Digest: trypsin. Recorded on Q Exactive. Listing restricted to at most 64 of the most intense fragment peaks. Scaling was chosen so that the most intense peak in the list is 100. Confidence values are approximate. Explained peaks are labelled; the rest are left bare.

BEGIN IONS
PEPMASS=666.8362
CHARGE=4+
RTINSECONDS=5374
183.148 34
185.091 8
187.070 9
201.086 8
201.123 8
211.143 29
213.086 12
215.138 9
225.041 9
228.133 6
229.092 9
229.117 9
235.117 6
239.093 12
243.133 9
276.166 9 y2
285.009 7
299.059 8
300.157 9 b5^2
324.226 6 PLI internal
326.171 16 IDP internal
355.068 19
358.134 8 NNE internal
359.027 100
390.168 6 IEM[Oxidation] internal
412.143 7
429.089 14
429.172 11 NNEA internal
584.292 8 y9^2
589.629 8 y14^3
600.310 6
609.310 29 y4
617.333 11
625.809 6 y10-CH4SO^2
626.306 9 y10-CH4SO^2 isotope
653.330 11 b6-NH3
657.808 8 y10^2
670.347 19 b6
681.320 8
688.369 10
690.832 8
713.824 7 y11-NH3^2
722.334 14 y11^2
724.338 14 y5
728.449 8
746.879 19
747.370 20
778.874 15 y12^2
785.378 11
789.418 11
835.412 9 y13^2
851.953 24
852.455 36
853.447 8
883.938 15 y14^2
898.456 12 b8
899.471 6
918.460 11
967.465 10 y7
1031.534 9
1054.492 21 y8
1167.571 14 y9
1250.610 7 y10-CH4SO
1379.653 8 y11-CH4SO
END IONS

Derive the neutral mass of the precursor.
M = (m/z − 1.00728) × 4 = 2663.316 Da.

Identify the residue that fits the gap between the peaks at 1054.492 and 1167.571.
Gap: 113.079 | Match: leucine or isoleucine (L/I) | Residue mass: 113.084

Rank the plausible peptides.
IKNNEAIDPLIEM[Oxidation]LSDKDWFTR
Estimated probability: 0.99

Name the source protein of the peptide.
HEAT repeat domain-containing protein (NITMOv2_1179, A0A0K2G9J4), residues 200 to 221.

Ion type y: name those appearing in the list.
y2, y4, y5, y7, y8, y9, y10, y11, y12, y13 and y14.

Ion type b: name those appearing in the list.
b5, b6 and b8.

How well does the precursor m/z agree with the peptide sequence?
The calculated m/z comes out at 666.8389, for an error of -4.1 ppm.